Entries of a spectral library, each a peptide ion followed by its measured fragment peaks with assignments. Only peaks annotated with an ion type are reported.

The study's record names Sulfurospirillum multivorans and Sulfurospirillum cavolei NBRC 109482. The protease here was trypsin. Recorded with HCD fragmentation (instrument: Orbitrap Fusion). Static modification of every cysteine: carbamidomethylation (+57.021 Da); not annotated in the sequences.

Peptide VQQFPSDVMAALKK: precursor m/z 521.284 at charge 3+
129.102   100 = y(1)-H2O
130.086   37 = y(1)-NH3
147.113   82 = y(1)
200.140   25 = a(2)
211.108   34 = b(2)-NH3
228.135   66 = b(2)
275.208   23 = y(2)
356.193   26 = b(3)
459.330   24 = y(4)
503.262   21 = b(4)
530.298   94 = y(10)²⁺
530.367   52 = y(5)
603.833   33 = y(11)²⁺
658.857   24 = y(12)-H2O²⁺
661.408   58 = y(6)
962.536   27 = y(9)
1059.589   76 = y(10)
Confidence in the match: confident

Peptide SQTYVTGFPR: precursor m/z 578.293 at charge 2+
136.076   6 = Imm-Y
175.119   4 = y(1)
188.103   4 = a(2)
198.088   3 = b(2)-H2O
199.072   11 = b(2)-NH3
201.124   3 = int VT
216.098   66 = b(2)
237.124   9 = int TY-CO
247.108   3 = int TY-H2O
255.145   14 = y(2)-NH3
265.118   8 = int TY
272.172   15 = y(2)
299.135   21 = b(3)-H2O
300.119   8 = b(3)-NH3
317.146   20 = b(3)
346.176   2 = int TYV-H2O
364.187   3 = int TYV
419.241   5 = y(3)
452.215   2 = a(4)
461.744   3 = y(8)-H2O²⁺
462.199   8 = b(4)-H2O
463.183   2 = b(4)-NH3
476.262   27 = y(4)
480.210   2 = b(4)
525.773   3 = y(9)-H2O²⁺
560.284   3 = y(5)-NH3
561.267   2 = b(5)-H2O
569.290   2 = p-H2O²⁺
676.379   65 = y(6)
839.443   60 = y(7)
922.481   4 = y(8)-H2O
940.491   100 = y(8)
1051.523   4 = y(9)-NH3
Confidence in the match: confident

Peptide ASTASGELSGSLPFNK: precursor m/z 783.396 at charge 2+
129.102   5 = y(1)-H2O
130.086   3 = y(1)-NH3
147.113   5 = y(1)
155.082   3 = int TA-H2O
159.076   6 = b(2)
173.092   10 = int TA
201.123   3 = int LS
242.114   32 = b(3)-H2O
244.129   3 = y(2)-NH3
245.128   3 = int PF
260.124   9 = b(3)
261.156   17 = y(2)
274.103   5 = int SGE
313.151   14 = b(4)-H2O
331.161   4 = b(4)
359.171   6 = int PFN
400.182   5 = b(5)-H2O
408.224   5 = y(3)
418.194   3 = b(5)
487.267   4 = y(4)-H2O
488.251   9 = y(4)-NH3
505.277   100 = y(4)
546.288   10 = y(10)²⁺
586.248   5 = b(7)-H2O
604.258   4 = b(7)
618.361   7 = y(5)
695.356   8 = y(14)-H2O²⁺
705.393   5 = y(6)
762.415   20 = y(7)
849.447   38 = y(8)
962.531   24 = y(9)
1091.574   7 = y(10)
1148.596   23 = y(11)
1217.617   3 = y(12)-H2O
1235.628   29 = y(12)
1306.666   7 = y(13)
Confidence in the match: confident

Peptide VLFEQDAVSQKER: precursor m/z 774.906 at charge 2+
120.081   34 = Imm-F
175.119   22 = y(1)
185.165   69 = a(2)
213.160   80 = b(2)
233.165   8 = int LF-CO
244.093   5 = int QD
249.123   16 = int FE-CO
258.108   5 = int EQ
261.160   7 = int LF
277.118   30 = int FE
304.162   14 = y(2)
355.125   6 = int EQD-H2O
360.228   23 = b(3)
373.135   4 = int EQD
390.202   6 = int LFE
405.177   15 = int FEQ
432.257   16 = y(3)
461.276   5 = a(4)
489.271   12 = b(4)
520.204   11 = int FEQD
521.768   8 = y(9)-H2O²⁺
522.259   11 = y(9)-NH3²⁺
530.773   19 = y(9)²⁺
560.316   13 = y(4)
586.289   15 = y(10)-H2O²⁺
595.295   20 = y(10)²⁺
630.320   6 = y(5)-NH3
647.348   80 = y(5)
660.317   11 = y(11)-NH3²⁺
668.829   100 = y(11)²⁺
725.371   33 = y(12)²⁺
732.358   6 = b(6)
746.417   42 = y(6)
765.897   10 = p-H2O²⁺
766.396   11 = p-NH3²⁺
803.396   6 = b(7)
817.454   68 = y(7)
902.463   4 = b(8)
914.469   4 = y(8)-H2O
932.481   81 = y(8)
1042.529   5 = y(9)-H2O
1043.513   15 = y(9)-NH3
1060.540   73 = y(9)
1171.573   8 = y(10)-H2O
1189.582   60 = y(10)
1319.628   5 = y(11)-NH3
1336.651   55 = y(11)
Confidence in the match: confident

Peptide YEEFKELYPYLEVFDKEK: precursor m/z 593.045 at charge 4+
120.081   9 = Imm-F
129.102   19 = y(1)-H2O
130.086   4 = y(1)-NH3
136.076   100 = Imm-Y
147.113   8 = y(1)
215.139   7 = int EL-CO
233.129   19 = int YP-CO
243.134   9 = int EL
258.145   4 = y(2)-H2O
261.123   16 = int YP
265.118   24 = a(2)
293.113   16 = b(2)
333.677   4 = y(5)²⁺
374.207   6 = y(6)-H2O²⁺
383.211   4 = y(6)²⁺
404.251   9 = y(3)
422.156   6 = b(3)
423.224   8 = y(10)³⁺
503.251   8 = int ELYP
504.275   4 = y(8)²⁺
519.278   10 = y(4)
520.242   4 = int FDKE
534.293   4 = int KELY
585.807   4 = y(9)²⁺
600.285   4 = b(9)²⁺
634.333   28 = y(10)²⁺
666.347   26 = y(5)
715.865   4 = y(11)²⁺
765.416   29 = y(6)
826.363   6 = b(6)
876.450   5 = y(7)-H2O
894.459   22 = y(7)
921.438   4 = b(7)-H2O
939.448   15 = b(7)
1007.543   18 = y(8)
1102.512   7 = b(8)
1170.606   6 = y(9)
Confidence in the match: confident

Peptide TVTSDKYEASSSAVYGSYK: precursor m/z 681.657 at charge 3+
129.102   13 = y(1)-H2O
130.086   1 = y(1)-NH3
131.082   1 = int AS-CO
136.076   7 = Imm-Y
147.077   2 = y(2)-NH3²⁺
147.113   4 = y(1)
157.061   2 = int SS-H2O
159.077   2 = int AS
173.129   100 = a(2)
175.071   2 = int SS
189.087   1 = int TS
201.124   32 = b(2)
244.129   6 = int DK
258.145   1 = int SAV
286.104   1 = int TSD-H2O
290.114   1 = int YGS-H2O
302.171   3 = b(3)
304.114   2 = int TSD
308.124   1 = int YGS
310.177   6 = y(2)
331.161   2 = int SDK
397.209   4 = y(3)
407.193   1 = int DKY
432.210   5 = int TSDK
436.220   1 = y(4)-H2O
454.231   14 = y(4)
489.233   1 = b(9)-H2O²⁺
532.750   1 = b(10)-H2O²⁺
541.755   1 = b(10)²⁺
599.284   1 = y(5)-H2O
617.295   28 = y(5)
716.363   18 = y(6)
770.372   3 = y(14)²⁺
787.401   12 = y(7)
827.886   2 = y(15)²⁺
871.402   3 = y(16)²⁺
874.433   13 = y(8)
912.920   4 = y(17)-H2O²⁺
921.926   23 = y(17)²⁺
924.434   3 = b(8)
961.465   11 = y(9)
995.471   3 = b(9)
1048.497   10 = y(10)
1119.534   7 = y(11)
1248.578   7 = y(12)
1411.641   5 = y(13)
Confidence in the match: confident